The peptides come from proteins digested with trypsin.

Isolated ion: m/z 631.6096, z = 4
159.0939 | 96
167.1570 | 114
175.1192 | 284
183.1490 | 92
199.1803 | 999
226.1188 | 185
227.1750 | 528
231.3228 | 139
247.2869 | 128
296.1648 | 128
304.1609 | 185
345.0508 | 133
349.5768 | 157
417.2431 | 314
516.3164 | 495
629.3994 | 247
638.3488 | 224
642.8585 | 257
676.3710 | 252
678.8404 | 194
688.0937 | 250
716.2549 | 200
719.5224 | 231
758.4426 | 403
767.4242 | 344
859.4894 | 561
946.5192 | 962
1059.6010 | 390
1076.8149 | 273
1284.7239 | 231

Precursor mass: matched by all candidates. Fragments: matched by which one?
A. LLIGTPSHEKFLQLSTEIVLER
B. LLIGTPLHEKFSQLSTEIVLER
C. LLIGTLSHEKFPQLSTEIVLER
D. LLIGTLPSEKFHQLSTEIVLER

Result: C, LLIGTLSHEKFPQLSTEIVLER. In terms of matched b and y ions, the counts are 10 for A, 10 for B, 13 for C and 11 for D.

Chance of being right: 99%
Annotated peaks: a2 at 199.1803; y8 at 946.5192; y7 at 859.4894; b2 at 227.1750; y4 at 516.3164; y6 at 758.4426; y9 at 1059.6010; y3 at 417.2431; y1 at 175.1192; y11^2+ at 642.8585; y5 at 629.3994; y11 at 1284.7239; y16^3+ at 638.3488; int. PQ at 226.1188; y2 at 304.1609